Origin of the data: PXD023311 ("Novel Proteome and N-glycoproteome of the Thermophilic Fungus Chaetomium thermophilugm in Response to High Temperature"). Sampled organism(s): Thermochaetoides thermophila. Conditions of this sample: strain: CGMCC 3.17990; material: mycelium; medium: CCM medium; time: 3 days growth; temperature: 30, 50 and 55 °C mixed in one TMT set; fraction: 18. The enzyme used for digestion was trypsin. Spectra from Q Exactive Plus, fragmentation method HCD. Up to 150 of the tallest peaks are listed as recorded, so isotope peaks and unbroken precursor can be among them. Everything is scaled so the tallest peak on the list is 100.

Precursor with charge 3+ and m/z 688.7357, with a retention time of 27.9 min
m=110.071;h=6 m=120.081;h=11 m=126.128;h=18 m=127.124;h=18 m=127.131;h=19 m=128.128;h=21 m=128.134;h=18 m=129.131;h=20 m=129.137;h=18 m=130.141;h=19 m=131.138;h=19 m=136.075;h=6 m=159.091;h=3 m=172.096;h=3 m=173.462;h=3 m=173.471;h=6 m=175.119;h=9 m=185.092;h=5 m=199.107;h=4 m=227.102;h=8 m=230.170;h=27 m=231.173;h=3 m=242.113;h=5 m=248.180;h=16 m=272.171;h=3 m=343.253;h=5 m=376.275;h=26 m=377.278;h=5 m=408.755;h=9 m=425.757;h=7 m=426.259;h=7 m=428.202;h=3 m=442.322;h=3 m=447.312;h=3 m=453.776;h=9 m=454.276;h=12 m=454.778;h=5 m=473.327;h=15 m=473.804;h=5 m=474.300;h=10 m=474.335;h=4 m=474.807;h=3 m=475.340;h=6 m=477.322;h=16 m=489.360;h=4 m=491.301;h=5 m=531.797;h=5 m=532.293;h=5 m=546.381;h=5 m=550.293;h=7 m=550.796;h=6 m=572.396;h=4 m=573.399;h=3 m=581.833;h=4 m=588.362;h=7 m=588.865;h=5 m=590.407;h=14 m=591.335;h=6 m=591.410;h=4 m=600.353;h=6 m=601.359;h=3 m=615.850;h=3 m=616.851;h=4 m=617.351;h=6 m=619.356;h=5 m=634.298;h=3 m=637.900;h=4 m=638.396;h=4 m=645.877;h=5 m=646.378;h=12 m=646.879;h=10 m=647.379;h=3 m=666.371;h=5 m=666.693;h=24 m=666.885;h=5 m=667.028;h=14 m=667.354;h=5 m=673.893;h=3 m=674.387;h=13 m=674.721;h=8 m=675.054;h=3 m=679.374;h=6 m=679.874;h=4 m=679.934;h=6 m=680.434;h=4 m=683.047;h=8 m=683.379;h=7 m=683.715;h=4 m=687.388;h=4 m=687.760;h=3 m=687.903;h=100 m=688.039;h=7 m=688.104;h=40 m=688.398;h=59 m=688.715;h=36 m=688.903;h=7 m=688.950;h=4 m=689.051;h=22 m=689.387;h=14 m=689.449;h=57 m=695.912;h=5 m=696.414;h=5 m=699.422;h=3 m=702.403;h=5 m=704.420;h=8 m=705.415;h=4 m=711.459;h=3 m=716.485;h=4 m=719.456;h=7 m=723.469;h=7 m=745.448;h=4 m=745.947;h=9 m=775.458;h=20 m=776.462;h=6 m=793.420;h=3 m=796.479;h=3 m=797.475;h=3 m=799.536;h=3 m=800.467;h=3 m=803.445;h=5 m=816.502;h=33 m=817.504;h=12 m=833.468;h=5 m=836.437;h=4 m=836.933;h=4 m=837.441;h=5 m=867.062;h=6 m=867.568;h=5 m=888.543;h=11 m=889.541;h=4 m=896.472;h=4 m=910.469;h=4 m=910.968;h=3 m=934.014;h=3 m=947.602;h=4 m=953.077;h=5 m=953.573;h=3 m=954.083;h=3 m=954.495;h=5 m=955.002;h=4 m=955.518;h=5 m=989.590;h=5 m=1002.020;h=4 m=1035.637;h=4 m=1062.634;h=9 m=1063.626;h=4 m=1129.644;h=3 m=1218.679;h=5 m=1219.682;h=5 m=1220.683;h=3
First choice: [TMT6plex]-TM[Oxidation]LLALTGTTPEITK[TMT6plex]
Confidence: 0.99
Also possible: none close
Modifications: a TMT 6/10/11-plex tag on the N-terminus, oxidation on M2 and a TMT 6/10/11-plex tag on K15
Molecular formula: C86[13C]8H164N18[15N]2O28S
Calculated monoisotopic mass: 2063.1954 Da
Precursor error: -4.9 ppm
Matched intensity: 30%
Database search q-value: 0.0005
Source protein: Mitochondrial ribosomal protein l7-like protein (CTHT_0062090, G0SE17)
Protein positions: 218-232
Residues whose order the peaks leave open: T1-L3, G8-T10
Labelled peaks: y1 at 376.275 | y2 at 477.322 | y3 at 590.407 | y4 at 719.456 | y5 at 816.502 | y5++ at 408.755 | b3 at 591.335 | b4 at 704.420 | b5 at 775.458 | b6 at 888.543 | b7 at 989.590 | y3-H2O at 572.396 | b5-CH4SO at 711.459 | b9-H2O at 1129.644 | intact tag at 230.170 | reporter at 126.128 | reporter at 127.124 | reporter at 127.131 | reporter at 128.128 | reporter at 128.134 | reporter at 129.131 | reporter at 129.137 | reporter at 130.141 | reporter at 131.138 | intact tag M+1 at 231.173 | y1 M+1 at 377.278 | y3-H2O M+1 at 573.399 | y3 M+1 at 591.410 | b5 M+1 at 776.462 | y5 M+1 at 817.504 | b6 M+1 at 889.541